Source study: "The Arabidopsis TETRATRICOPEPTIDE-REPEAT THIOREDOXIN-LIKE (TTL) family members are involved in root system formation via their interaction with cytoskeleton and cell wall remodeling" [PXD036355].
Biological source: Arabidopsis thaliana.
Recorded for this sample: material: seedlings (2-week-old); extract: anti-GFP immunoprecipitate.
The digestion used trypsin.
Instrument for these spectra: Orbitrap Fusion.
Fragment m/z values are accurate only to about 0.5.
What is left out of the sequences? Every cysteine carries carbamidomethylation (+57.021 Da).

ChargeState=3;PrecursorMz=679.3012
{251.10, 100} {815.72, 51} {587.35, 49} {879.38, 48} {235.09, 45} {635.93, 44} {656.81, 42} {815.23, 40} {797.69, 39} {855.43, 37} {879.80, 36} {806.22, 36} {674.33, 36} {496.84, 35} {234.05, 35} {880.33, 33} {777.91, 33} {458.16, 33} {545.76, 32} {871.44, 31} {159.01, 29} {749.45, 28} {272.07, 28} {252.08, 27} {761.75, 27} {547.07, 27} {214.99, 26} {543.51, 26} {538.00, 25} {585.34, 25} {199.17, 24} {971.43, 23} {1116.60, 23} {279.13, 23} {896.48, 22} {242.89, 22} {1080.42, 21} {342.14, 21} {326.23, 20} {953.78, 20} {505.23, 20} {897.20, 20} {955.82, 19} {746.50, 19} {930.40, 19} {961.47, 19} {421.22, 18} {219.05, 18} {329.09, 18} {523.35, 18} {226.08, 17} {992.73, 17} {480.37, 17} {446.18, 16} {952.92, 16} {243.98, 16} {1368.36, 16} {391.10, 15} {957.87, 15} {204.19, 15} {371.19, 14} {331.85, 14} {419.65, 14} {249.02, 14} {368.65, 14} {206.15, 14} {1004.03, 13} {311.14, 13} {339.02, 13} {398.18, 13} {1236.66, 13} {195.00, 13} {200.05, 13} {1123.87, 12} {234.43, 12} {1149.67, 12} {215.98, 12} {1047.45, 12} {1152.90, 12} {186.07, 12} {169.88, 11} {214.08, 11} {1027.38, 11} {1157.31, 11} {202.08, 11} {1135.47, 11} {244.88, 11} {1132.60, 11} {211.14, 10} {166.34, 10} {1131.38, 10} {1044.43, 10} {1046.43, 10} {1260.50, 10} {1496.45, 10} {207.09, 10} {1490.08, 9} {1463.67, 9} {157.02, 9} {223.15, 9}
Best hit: MFKDFMEDHNTGTFTSK, probability 99%
Modifications: none
Calculated monoisotopic mass: 2034.8815 Da
Precursor mass error: +0.1 ppm
Share of listed intensity explained: 23%
Bond coverage: 9 of 16
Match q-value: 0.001
Measured neutral mass: 2034.882 Da
Fragment matches: 204.19 -> b3^2+; 234.05 -> y2; 251.10 -> a2; 279.13 -> b2; 371.19 -> y7^2+; 496.84 -> y9^2+; 505.23 -> b4-17; 635.93 -> y16^3+; 777.91 -> b13^2+; 815.72 -> y14^2+; 855.43 -> y8; 879.38 -> y15^2+; 952.92 -> y16^2+; 1044.43 -> b8; 1236.66 -> y11